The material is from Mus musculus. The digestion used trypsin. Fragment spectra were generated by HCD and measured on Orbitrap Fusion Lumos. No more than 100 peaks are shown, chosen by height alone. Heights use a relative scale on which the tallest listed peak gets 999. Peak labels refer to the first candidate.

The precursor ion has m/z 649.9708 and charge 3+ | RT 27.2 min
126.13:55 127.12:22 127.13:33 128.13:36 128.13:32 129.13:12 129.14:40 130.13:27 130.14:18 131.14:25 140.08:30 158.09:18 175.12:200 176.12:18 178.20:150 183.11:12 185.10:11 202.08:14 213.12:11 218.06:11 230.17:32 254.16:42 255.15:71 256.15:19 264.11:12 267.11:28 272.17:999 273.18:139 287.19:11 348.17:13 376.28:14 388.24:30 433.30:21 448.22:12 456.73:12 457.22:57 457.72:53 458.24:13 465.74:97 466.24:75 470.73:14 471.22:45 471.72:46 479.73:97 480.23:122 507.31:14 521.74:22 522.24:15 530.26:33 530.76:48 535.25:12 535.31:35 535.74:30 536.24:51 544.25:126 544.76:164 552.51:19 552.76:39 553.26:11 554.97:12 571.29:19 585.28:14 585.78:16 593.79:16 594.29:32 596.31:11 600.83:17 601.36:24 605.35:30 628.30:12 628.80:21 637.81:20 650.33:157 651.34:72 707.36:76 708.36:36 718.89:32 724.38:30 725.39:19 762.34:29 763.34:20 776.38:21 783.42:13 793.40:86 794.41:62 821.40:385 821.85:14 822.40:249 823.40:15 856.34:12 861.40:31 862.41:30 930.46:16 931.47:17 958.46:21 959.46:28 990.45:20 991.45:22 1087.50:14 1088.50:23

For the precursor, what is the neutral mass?
Neutral mass: 1946.891 Da; formula: (m/z − 1.00728) × 3.

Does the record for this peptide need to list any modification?
Yes. Modification entry: a TMT 6/10/11-plex tag on the N-terminus.

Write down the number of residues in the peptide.
Number of residues: 16.

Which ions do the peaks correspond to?
175.12 y1 +R, 272.17 y2 +P, 762.34 y7, 861.40 y8 +V, 990.45 y9 +E, 287.19 b1 +[+229.1629]-G, 388.24 b2 +T, 535.31 b3 +F, 707.36 b5 +DG, 821.40 b6 +N, 958.46 b7 +H, 479.73 b7^2+, 1087.50 b8 +E, 544.25 b8^2+, 593.79 b9^2+ +V, 158.09 y1-NH3, 254.16 y2-H2O, 255.15 y2-NH3, 470.73 b7-H2O^2+, 471.22 b7-NH3^2+, 535.25 b8-H2O^2+, 535.74 b8-NH3^2+, 585.28 b9-NH3^2+, 628.30 b10-H2O^2+, 507.31 a3, 793.40 a6, 930.46 a7, 202.08 int. SN, 267.11 int. HE, 230.17 tag ion, 126.13 reporter, 127.12 reporter, 127.13 reporter, 128.13 reporter, 128.13 reporter, 129.13 reporter, 129.14 reporter, 130.13 reporter, 130.14 reporter, 131.14 reporter, 176.12 y1 iso1, 256.15 y2-NH3 iso1, 273.18 y2 iso1, 471.72 b7-NH3^2+ iso1, 544.76 b8^2+ iso1, 585.78 b9-NH3^2+ iso1, 708.36 b5 iso1, 763.34 y7 iso1, 794.41 a6 iso1, 822.40 b6 iso1, 823.40 b6 iso2, 862.41 y8 iso1, 931.47 a7 iso1, 991.45 y9 iso1

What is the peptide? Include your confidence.
- [+229.1629]-GTFDGNHEVSNSSDPR, very high, 99%

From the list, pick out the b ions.
b1, b2, b3, b5, b6, b7, b8 and b9.